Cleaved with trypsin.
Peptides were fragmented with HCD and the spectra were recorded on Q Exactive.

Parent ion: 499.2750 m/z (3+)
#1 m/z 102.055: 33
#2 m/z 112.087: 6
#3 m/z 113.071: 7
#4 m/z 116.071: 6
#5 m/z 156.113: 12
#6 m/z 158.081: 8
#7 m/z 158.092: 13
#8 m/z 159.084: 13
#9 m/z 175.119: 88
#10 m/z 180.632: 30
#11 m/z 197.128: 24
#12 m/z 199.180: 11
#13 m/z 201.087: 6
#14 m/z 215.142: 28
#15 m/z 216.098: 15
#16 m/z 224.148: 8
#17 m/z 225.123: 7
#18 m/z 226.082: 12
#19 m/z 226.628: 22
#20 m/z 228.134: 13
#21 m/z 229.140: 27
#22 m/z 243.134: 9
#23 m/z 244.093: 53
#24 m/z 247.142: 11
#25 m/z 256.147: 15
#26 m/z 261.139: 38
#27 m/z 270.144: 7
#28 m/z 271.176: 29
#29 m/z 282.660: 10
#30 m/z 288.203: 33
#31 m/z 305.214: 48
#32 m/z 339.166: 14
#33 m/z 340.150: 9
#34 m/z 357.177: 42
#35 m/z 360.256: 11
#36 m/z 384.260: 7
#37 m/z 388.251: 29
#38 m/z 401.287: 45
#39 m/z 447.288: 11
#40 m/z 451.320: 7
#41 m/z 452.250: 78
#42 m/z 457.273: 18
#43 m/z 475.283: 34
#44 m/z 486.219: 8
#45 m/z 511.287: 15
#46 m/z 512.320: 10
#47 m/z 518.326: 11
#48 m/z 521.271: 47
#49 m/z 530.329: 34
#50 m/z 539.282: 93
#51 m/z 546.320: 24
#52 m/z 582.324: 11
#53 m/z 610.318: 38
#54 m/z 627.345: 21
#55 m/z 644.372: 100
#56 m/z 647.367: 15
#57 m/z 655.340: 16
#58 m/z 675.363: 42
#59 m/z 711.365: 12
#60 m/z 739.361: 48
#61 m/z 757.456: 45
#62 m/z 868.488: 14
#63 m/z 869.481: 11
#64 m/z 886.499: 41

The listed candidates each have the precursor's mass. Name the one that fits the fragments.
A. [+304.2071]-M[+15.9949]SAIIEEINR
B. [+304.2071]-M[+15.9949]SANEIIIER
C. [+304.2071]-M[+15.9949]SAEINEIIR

Choice C ([+304.2071]-M[+15.9949]SAEINEIIR). Matched b and y ions per candidate: 5 for A, 6 for B and 11 for C.

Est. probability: 99%
Assigned peaks: 102.055 imm. E, 112.087 imm. R-NH3, 158.092 y1-NH3, 175.119 y1, 201.087 internal-AE, 216.098 internal-NE-CO, 225.123 internal-EI-H2O, 226.082 internal-NE-H2O, 228.134 internal-IN, 243.134 internal-EI, 244.093 internal-NE, 271.176 y2-NH3, 288.203 y2, 305.214 cleaved tag, 339.166 internal-EIN-H2O, 357.177 internal-EIN, 384.260 y3-NH3, 401.287 y3, 452.250 b1, 475.283 b2-CH4SO, 486.219 internal-EINE, 511.287 a2, 512.320 y4-H2O, 521.271 b2-H2O, 530.329 y4, 539.282 b2, 546.320 b3-CH4SO, 582.324 a3, 610.318 b3, 627.345 y5-NH3, 644.372 y5, 675.363 b4-CH4SO, 711.365 a4, 739.361 b4, 757.456 y6, 868.488 y7-H2O, 886.499 y7